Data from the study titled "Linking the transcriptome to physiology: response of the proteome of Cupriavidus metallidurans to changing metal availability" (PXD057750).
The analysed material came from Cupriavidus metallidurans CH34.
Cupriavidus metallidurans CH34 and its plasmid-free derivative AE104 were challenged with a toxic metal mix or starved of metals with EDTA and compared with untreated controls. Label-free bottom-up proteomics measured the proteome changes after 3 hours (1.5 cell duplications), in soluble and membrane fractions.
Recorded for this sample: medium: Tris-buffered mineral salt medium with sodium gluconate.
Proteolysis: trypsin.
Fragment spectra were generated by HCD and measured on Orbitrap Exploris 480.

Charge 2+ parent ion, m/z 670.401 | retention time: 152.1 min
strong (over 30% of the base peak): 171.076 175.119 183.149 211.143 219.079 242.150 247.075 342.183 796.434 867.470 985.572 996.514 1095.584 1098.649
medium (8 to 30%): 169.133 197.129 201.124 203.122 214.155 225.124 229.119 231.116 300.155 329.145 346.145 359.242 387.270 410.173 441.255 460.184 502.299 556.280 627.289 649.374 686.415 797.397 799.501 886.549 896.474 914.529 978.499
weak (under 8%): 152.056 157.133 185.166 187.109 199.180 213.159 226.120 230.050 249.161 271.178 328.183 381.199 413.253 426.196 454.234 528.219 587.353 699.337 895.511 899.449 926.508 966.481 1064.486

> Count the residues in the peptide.
12 amino acid residues.

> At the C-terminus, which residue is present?
Arginine (R)

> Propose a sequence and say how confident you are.
IQIADLVLDLAR, probability 99%

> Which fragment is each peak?
ion	m/z
y1	175.12
y3	359.24
y5	587.35
y6	686.42
y7	799.50
y8	914.53
y9	985.57
y10	1098.65
b2	242.15
b2-NH3	225.12
a2	214.16
Likely interfering peptide: DMVEAFFDVIR, charge 2, m/z 671.33; its peaks: b2 247.08, b3 346.15, y3 387.27, y4 502.30, y6 796.43, y7 867.47, y8 996.51, y9 1095.58